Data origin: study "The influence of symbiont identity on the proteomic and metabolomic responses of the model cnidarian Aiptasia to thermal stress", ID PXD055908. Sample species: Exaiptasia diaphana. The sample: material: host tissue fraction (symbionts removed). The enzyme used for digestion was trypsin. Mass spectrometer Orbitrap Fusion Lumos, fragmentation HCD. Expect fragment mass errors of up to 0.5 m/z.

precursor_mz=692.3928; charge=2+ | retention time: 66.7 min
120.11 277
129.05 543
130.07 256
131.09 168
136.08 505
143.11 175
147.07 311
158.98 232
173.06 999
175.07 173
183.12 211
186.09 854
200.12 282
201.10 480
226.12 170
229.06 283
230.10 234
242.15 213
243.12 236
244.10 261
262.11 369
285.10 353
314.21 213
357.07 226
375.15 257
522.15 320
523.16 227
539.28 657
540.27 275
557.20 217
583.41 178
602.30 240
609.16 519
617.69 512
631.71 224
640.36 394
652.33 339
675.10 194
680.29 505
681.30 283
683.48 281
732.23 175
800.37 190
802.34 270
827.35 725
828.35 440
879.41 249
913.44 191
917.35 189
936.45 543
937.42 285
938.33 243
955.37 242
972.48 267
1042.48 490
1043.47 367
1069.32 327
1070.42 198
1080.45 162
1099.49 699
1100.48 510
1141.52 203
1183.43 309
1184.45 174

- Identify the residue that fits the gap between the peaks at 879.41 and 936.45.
  The spacing comes out at 57.04. That corresponds to glycine (G), residue mass 57.02.

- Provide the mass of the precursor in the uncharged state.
  1382.771 Da, calculated as (m/z − 1.00728) × 2.

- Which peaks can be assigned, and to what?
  {"b1": 129.05, "imm(Y)": 136.08, "y1": 175.07, "b2": 186.09, "b3": 285.10, "y5": 539.28, "y5 isotope": 540.27, "b6-NH3": 602.30, "y6": 652.33, "prec-H2O++": 683.48, "b7": 732.23, "b8-H2O": 827.35, "b8-H2O isotope": 828.35, "y8": 879.41, "y9": 936.45, "y9 isotope": 937.42, "y10": 1099.49, "y10 isotope": 1100.48}

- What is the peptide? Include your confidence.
  [Carbamidomethyl]-AGVYGNIIPIGPR
How sure: 0.85

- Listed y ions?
  y1, y5, y6, y8, y9 and y10.